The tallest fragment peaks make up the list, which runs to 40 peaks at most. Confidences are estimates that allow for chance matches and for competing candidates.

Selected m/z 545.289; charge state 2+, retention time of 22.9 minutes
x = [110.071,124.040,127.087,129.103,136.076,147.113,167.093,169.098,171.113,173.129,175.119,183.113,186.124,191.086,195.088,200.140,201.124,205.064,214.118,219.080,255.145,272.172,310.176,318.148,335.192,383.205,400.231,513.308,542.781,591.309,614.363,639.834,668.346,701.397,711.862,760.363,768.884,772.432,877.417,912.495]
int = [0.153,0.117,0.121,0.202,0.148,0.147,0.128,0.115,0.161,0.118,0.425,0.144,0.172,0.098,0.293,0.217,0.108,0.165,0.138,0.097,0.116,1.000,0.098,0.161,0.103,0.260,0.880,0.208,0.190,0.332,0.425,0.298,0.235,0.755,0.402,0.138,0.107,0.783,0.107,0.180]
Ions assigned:
mz,ion
400.23,y(4)
772.43,y(8)
701.40,y(7)
175.12,y(1)
614.36,y(6)
383.21,y(4)-17
912.50,y(10)-64
205.06,int GM(ox)
318.15,b(3)
171.11,b(2)
191.09,int M(ox)A-28
219.08,int M(ox)A
What it could be: {"LGM(ox)ASTIPGAR": 0.99}
Bond coverage: 6 of 10
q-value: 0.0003
Precursor neutral mass: 1088.563 Da

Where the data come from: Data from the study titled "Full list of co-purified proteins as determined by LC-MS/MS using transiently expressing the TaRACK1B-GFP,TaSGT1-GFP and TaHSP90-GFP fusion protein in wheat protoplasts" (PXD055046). The sample was prepared from Triticum aestivum. Experimental condition: material: protoplasts; genotype: transient expression of TaSGT1-GFP; treatment: bait TaSGT1-GFP; time: 16 h after transfection; extract: immunoprecipitation eluate. The peptides result from digestion with trypsin. Dissociation method: HCD.